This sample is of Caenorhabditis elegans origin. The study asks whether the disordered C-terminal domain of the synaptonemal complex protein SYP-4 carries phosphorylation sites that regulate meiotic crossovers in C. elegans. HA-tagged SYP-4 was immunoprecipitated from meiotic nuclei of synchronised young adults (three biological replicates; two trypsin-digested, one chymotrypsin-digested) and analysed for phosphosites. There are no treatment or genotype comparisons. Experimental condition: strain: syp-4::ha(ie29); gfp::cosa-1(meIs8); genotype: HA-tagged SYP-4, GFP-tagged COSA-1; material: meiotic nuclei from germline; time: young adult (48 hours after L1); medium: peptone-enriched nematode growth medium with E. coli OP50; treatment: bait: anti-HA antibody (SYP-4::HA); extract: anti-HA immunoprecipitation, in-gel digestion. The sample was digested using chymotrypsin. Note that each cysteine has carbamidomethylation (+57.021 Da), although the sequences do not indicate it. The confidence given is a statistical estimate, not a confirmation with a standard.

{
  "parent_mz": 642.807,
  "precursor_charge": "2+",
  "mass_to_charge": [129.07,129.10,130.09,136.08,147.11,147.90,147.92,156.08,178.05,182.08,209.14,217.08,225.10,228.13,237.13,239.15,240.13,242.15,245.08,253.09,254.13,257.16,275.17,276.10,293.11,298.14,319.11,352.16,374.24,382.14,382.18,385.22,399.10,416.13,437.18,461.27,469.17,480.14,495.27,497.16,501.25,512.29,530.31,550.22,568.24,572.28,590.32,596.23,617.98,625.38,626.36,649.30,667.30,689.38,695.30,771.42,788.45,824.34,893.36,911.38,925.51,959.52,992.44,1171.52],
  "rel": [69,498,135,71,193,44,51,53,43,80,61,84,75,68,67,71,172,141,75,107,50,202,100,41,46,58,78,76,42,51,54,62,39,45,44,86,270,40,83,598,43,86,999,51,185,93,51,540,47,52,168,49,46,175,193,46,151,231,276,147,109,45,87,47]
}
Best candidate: DEDHVVESVQK [almost certain, 99%]
Modified residues: none
Molecular formula: C53H85N15O22
Backbone bonds with an ion: 9 of 10
From protein: 2-oxoisovalerate dehydrogenase subunit beta, mitochondrial (bckd-1b, Q93619)
Location: 285-295
Species: Caenorhabditis elegans
Precursor neutral mass: 1283.599 Da
Peptide ends: one end was not made by the enzyme
Assigned peaks:
- 497.16: b4
- 596.23: b5
- 129.10: y1-H2O
- 893.36: b8-H2O
- 469.17: a4
- 824.34: b7
- 257.16: y2-H2O
- 147.11: y1
- 695.30: b6
- 568.24: a5
- 689.38: y6
- 788.45: y7
- 911.38: b8
- 130.09: y1-NH3
- 925.51: y8
- 253.09: int DH
- 275.17: y2
- 992.44: b9-H2O
- 461.27: y4
- 217.08: a2
- 352.16: int DHV
- 225.10: int DH-CO
- 245.08: b2
- 228.13: int VQ
- 237.13: int HV
- 209.14: int HV-CO
- 590.32: y5
- 382.14: int EDH
- 771.42: y7-NH3
- 667.30: a6
- 374.24: y3